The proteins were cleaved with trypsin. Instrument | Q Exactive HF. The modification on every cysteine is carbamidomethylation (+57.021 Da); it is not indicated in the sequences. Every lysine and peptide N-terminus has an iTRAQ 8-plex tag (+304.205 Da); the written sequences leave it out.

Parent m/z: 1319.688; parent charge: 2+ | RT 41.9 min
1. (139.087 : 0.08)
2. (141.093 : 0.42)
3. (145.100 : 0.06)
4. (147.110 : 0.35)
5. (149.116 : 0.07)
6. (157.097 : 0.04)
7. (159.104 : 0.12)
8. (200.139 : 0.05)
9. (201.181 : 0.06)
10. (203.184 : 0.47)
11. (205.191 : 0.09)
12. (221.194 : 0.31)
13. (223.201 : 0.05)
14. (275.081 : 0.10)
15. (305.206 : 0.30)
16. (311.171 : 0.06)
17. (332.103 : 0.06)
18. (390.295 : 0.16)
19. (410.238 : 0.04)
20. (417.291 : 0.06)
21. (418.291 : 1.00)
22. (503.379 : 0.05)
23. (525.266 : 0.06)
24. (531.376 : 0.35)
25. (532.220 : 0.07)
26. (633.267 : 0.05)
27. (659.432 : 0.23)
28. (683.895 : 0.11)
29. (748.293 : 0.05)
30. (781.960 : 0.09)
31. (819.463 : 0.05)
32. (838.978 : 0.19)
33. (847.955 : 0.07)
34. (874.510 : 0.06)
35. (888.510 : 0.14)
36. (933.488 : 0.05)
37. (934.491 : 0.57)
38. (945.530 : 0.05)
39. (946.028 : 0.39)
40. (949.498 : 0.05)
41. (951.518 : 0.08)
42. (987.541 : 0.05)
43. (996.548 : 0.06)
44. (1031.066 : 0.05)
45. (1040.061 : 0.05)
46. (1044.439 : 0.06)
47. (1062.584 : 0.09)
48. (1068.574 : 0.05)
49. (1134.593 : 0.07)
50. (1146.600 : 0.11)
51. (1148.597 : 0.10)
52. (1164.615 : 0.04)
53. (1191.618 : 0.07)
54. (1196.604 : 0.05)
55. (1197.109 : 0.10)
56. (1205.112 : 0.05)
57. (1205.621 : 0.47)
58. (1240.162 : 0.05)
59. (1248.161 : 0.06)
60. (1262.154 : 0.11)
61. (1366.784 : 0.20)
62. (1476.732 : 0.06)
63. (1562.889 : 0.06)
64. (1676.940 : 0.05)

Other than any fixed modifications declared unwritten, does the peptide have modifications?
No, there is none to report.

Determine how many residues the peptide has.
18 residues long.

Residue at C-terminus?
That is proline (P).

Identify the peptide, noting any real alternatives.
ILQCDKPVNVDTSGCNIP
Reliability: 99%
Other contenders: none close

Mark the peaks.
418.291: b1, 531.376: b2, 659.432: b3, 819.463: b4, 934.491: b5, 1366.784: b6, 1562.889: b8, 1676.940: b9, 838.978: b9²⁺, 888.510: b10²⁺, 946.028: b11²⁺, 996.548: b12²⁺, 1040.061: b13²⁺, 1068.574: b14²⁺, 1148.597: b15²⁺, 1205.621: b16²⁺, 1262.154: b17²⁺, 987.541: b12-H2O²⁺, 1031.066: b13-H2O²⁺, 1196.604: b16-H2O²⁺, 1197.109: b16-NH3²⁺, 390.295: a1, 503.379: a2, 275.081: int CN, 311.171: int PVN, 410.238: int PVNV, 525.266: int PVNVD